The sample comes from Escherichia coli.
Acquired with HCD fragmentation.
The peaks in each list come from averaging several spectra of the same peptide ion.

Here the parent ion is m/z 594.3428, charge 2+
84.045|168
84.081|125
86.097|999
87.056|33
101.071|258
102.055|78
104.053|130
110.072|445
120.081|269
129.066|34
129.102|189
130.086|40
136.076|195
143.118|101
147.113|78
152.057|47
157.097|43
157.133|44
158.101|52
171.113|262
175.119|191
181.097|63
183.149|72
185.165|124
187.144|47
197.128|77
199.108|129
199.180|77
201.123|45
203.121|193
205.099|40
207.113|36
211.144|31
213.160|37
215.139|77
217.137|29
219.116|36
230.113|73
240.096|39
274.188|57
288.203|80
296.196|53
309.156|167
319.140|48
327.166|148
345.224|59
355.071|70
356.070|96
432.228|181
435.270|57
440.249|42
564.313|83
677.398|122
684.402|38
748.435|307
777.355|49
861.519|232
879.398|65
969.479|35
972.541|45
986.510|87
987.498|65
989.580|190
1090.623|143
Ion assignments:
175.119: y1 +R
288.203: y2 +L
435.270: y3 +F
564.313: y4 +E
677.398: y5 +I
748.435: y6 +A
861.519: y7 +L
989.580: y8 +Q
1090.623: y9 +T
199.108: b2 +PT
327.166: b3 +Q
440.249: b4 +L
181.097: b2-H2O
309.156: b3-H2O
171.113: a2
230.113: TQ internal
84.045: imm E-H2O
86.097: imm L/I
101.071: imm Q
102.055: imm E
120.081: imm F
Sequence: PTQLAIEFLR (confidence 99%)
Chemical formula: C55H90N14O15 | Explained intensity: 54% | Cleavages seen: 9 of 9 | Order not fixed by the main ion series: none